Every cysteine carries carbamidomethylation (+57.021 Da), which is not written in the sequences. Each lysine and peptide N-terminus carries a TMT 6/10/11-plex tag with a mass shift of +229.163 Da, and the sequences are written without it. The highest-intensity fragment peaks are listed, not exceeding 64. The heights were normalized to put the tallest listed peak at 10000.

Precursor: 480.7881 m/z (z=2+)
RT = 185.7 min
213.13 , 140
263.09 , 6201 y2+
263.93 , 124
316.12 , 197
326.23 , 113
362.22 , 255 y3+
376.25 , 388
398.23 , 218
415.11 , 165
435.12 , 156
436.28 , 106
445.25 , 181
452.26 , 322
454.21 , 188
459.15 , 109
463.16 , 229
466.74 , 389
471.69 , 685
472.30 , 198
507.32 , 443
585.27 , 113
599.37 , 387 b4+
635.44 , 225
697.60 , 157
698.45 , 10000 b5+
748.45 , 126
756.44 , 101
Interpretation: LQGAVPF, probability 90%
Mass error: -2.8 ppm; Backbone bonds with an ion: 2 of 6; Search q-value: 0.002; Measured neutral mass: 959.562 Da; Peptide ends: one end was not made by the enzyme

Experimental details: Origin (species): Rattus norvegicus. Conditions of this sample: strain: Han Wistar (RjHan:WI); time: 12 weeks on diet; diet: CDAA and CSAA animals mixed in one TMT plex. Proteins were digested with trypsin. Acquired on Orbitrap Fusion Lumos with CID. Expect fragment mass errors of up to 0.5 m/z.